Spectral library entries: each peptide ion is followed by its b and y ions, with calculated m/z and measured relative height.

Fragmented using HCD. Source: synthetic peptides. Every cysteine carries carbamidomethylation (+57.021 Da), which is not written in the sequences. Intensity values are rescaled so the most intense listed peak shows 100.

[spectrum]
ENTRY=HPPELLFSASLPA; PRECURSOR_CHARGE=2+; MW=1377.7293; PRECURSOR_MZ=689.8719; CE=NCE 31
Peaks
- 187.108 <100> y2
- 235.119 <2> b2
- 300.192 <5> y3
- 344.195 <2> b6^2
- 417.729 <3> b7^2
- 461.245 <5> b8^2
- 496.764 <1> b9^2
- 540.280 <2> b10^2
- 574.298 <4> b5
- 687.382 <13> b6
- 834.451 <13> b7
- 921.483 <4> b8
- 992.520 <4> b9
- 1079.552 <14> b10
- 1192.636 <24> b11

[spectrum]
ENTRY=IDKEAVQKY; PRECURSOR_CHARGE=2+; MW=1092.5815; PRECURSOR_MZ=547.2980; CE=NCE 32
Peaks
- 182.081 <60> y1
- 229.118 <45> b2
- 310.176 <100> y2
- 357.213 <14> b3
- 433.243 <92> y7^2
- 438.235 <37> y3
- 486.256 <43> b4
- 490.756 <100> y8^2
- 537.303 <41> y4
- 557.293 <32> b5
- 608.340 <45> y5
- 656.361 <76> b6
- 737.383 <91> y6
- 784.420 <53> b7
- 865.478 <75> y7
- 912.515 <14> b8
- 980.505 <78> y8

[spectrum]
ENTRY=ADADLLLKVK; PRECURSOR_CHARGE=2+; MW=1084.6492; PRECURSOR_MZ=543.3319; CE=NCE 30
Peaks
- 147.113 <35> y1
- 187.071 <86> b2
- 246.181 <28> y2
- 258.108 <28> b3
- 357.268 <10> y6^2
- 373.135 <50> b4
- 374.276 <41> y3
- 414.781 <11> y7^2
- 450.300 <100> y8^2
- 486.219 <23> b5
- 487.360 <58> y4
- 507.813 <67> y9^2
- 599.304 <22> b6
- 600.444 <78> y5
- 712.388 <15> b7
- 713.528 <54> y6
- 828.555 <57> y7
- 899.592 <59> y8
- 939.551 <13> b9
- 1014.619 <13> y9

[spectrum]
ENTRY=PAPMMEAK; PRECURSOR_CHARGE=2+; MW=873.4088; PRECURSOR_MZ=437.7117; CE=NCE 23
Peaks
- 147.113 <2> y1
- 169.097 <44> b2
- 218.150 <8> y2
- 353.667 <49> y6^2
- 389.185 <3> y7^2
- 478.233 <3> y4
- 609.273 <3> y5
- 657.273 <4> b6
- 706.326 <100> y6
- 777.363 <13> y7